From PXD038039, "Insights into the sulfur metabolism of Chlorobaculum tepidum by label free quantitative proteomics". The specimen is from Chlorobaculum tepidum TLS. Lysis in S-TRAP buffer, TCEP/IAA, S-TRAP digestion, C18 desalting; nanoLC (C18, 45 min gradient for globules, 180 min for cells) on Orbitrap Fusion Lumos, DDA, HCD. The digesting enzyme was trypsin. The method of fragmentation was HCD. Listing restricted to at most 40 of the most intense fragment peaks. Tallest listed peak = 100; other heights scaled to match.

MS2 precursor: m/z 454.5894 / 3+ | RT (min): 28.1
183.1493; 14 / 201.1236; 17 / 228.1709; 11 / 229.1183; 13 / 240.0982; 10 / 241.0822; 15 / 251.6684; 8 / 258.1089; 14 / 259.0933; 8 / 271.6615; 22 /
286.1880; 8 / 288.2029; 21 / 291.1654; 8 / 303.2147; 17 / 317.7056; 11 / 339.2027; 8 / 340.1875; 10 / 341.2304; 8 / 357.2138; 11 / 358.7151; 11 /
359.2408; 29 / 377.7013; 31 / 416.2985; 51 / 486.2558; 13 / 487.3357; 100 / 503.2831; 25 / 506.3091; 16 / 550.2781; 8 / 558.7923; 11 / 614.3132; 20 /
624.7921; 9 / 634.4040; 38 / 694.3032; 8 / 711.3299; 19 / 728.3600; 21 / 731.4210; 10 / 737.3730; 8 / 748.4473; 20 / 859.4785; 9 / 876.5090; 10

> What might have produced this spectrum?
KVEEQNFAIRK
ID confidence: near certain

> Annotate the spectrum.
[(201.1236, "int VE-CO"), (228.1709, "b(2)"), (229.1183, "int VE"), (240.0982, "int EQ-H2O"), (241.0822, "int EE-H2O"), (258.1089, "int EQ"), (259.0933, "int EE"), (286.1880, "y(2)-NH3"), (303.2147, "y(2)"), (317.7056, "y(5) 2+"), (339.2027, "b(3)-H2O"), (340.1875, "b(3)-NH3"), (341.2304, "int AIR"), (357.2138, "b(3)"), (416.2985, "y(3)"), (486.2558, "b(4)"), (487.3357, "y(4)"), (503.2831, "y(8) 2+"), (558.7923, "y(9)-H2O 2+"), (614.3132, "b(5)"), (634.4040, "y(5)"), (711.3299, "b(6)-NH3"), (728.3600, "b(6)"), (731.4210, "y(6)-NH3"), (748.4473, "y(6)"), (859.4785, "y(7)-NH3"), (876.5090, "y(7)")]

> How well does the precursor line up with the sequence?
Taking 454.5894 as the calculated m/z, the error equals +0.1 ppm.